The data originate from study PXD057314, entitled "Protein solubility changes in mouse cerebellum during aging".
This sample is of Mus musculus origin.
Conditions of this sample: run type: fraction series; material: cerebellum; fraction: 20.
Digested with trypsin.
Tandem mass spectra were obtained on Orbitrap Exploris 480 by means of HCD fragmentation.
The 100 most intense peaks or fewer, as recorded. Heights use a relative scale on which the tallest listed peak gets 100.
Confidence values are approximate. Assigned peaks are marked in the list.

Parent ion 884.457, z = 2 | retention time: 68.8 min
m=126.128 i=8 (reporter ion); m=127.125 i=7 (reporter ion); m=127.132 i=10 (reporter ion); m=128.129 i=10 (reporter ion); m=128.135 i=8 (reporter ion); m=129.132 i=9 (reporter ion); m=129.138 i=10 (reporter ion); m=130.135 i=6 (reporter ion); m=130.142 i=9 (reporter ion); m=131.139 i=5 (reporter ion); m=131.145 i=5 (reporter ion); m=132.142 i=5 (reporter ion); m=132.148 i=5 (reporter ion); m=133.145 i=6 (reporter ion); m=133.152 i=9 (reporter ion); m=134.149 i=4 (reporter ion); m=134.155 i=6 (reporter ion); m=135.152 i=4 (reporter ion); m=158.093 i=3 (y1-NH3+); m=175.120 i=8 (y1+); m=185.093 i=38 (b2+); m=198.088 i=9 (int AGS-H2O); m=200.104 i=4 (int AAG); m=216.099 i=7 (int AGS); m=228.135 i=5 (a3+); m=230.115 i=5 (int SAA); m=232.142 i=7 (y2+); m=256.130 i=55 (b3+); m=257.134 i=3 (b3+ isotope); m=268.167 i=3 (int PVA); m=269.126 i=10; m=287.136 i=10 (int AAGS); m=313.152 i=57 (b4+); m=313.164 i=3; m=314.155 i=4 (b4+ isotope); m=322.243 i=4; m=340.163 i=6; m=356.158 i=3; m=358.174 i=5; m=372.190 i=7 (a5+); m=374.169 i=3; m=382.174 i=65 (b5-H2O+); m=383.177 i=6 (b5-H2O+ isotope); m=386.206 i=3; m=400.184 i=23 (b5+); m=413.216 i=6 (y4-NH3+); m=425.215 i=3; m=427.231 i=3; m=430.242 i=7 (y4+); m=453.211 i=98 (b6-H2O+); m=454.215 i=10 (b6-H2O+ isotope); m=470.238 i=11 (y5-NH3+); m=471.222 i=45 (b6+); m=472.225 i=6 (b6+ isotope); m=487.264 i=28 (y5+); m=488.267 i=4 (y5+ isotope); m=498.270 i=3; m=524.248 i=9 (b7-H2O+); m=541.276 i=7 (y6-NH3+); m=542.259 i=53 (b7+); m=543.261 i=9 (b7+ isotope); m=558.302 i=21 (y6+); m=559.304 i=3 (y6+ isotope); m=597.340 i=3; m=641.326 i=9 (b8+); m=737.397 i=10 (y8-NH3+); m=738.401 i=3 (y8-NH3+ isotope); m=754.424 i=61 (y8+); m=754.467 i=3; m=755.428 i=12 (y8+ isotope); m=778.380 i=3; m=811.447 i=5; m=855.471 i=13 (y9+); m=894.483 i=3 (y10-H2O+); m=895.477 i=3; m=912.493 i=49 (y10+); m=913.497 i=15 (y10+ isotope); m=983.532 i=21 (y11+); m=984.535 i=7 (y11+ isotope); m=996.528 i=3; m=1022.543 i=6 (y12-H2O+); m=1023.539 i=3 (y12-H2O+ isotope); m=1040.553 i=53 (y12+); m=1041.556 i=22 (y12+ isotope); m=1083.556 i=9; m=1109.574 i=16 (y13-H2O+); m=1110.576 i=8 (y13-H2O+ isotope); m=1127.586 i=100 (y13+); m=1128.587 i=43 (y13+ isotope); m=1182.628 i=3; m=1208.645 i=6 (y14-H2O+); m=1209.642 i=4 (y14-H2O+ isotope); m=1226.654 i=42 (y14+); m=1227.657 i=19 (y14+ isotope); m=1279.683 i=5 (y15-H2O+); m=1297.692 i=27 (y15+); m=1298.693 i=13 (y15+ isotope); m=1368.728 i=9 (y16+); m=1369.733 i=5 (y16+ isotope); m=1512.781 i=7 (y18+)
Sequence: (+42.01)-AAAGSAAVSGAGTPVAGPTGR
Estimated probability: 99%
Modifications: acetylation on the N-terminus
Backbone bonds with an ion: 17 of 20
Source protein: SNARE-associated protein Snapin (Snapin, Q9Z266)
Position in protein: 2-22
Measured neutral mass: 1766.899 Da
Order not shown by the fragments: A1-A2, P14-V15, P18-T19